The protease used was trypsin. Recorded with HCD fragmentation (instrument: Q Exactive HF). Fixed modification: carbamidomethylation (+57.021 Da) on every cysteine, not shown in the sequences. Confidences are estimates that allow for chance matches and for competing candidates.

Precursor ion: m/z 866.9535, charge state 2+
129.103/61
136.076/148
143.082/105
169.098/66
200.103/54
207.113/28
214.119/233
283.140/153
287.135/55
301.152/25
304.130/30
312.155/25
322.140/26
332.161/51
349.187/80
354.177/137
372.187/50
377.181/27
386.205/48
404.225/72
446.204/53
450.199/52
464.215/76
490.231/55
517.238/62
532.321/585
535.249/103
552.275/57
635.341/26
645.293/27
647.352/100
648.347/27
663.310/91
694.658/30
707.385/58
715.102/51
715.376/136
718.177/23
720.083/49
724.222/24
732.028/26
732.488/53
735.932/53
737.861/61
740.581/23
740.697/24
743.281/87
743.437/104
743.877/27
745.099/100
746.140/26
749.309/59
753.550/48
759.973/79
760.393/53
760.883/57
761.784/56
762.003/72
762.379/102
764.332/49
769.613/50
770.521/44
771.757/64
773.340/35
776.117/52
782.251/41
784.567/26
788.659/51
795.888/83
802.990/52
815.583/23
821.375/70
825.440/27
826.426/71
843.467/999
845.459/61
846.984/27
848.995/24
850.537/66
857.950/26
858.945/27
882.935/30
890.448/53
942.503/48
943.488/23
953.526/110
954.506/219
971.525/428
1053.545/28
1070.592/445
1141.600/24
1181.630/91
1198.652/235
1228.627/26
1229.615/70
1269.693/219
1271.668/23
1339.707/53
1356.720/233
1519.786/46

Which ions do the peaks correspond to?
{"532.32": "y5", "647.35": "y6 +D", "843.47": "y8 +PV", "971.53": "y9 +Q", "1070.59": "y10 +V", "1198.65": "y11 +Q", "1269.69": "y12 +A", "1356.72": "y13 +S", "1519.79": "y14 +Y", "760.39": "y14²⁺", "143.08": "b2 +AA", "214.12": "b3 +A", "377.18": "b4 +Y", "464.22": "b5 +S", "535.25": "b6 +A", "663.31": "b7 +Q", "762.38": "b8 +V", "129.10": "y1-H2O", "954.51": "y9-NH3", "1181.63": "y11-NH3", "1339.71": "y13-NH3", "446.20": "b5-H2O", "517.24": "b6-H2O", "645.29": "b7-H2O", "349.19": "a4", "857.95": "parent-H2O²⁺", "200.10": "internal-AQ", "287.14": "internal-SAQ", "304.13": "internal-AYS-H2O", "312.16": "internal-PVD", "322.14": "internal-AYS", "386.21": "internal-SAQV", "450.20": "internal-YSAQ", "136.08": "imm. Y"}

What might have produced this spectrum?
#1 AAAYSAQVQPVDGATRK (99%)

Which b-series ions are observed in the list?
b2, b3, b4, b5, b6, b7 and b8.

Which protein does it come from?
UPF0488 protein C8orf33 (C8orf33, Q9H7E9), residues 183 to 199.

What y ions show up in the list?
y5, y6, y8, y9, y10, y11, y12, y13 and y14.